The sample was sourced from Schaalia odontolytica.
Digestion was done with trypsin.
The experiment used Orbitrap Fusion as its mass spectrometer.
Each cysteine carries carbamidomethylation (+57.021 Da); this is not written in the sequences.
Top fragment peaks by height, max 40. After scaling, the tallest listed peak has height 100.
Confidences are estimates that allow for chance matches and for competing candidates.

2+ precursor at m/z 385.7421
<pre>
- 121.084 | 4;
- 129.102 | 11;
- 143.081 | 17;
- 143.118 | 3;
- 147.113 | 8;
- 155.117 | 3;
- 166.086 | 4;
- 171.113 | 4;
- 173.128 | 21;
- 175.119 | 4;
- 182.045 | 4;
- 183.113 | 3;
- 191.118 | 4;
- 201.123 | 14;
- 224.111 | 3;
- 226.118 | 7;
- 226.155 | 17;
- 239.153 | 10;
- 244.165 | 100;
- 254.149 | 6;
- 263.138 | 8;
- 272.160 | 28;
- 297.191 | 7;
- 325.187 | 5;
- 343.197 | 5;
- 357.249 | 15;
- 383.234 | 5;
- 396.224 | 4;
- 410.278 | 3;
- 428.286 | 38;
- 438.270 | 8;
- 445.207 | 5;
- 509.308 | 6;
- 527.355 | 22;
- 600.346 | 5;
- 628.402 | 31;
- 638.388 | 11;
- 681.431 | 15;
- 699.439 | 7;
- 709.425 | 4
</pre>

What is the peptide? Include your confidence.
AATVALPK
Certainty: very high, 99%
Other possibilities: none

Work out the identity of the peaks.
y1 (147.113) | y2 (244.165) | y3 (357.249) | y4 (428.286) | y5 (527.355) | y6 (628.402) | y7 (699.439) | b2 (143.081) | b4 (343.197) | y1-H2O (129.102) | y2-H2O (226.155) | y4-H2O (410.278) | y7-H2O (681.431) | b3-H2O (226.118) | b4-H2O (325.187) | b5-H2O (396.224) | b6-H2O (509.308) | int(VA-CO) (143.118) | int(VA) (171.113) | int(TV-CO) (173.128) | int(TV-H2O) (183.113) | int(TV) (201.123) | int(ATV-H2O) (254.149) | int(ATV) (272.160)

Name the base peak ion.
The peak at m/z 244.165 is y2: the last 2 residues (PK), charge 1+.

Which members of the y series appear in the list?
y1, y2, y3, y4, y5, y6 and y7.

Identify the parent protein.
Chaperonin GroEL (groL, A0A857A8R9), residues 420 to 427; it is shared, with other genes numbering 2.

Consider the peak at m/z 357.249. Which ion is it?
The signal at m/z 357.249 is annotated y3: the last 3 residues (LPK), charge 1+.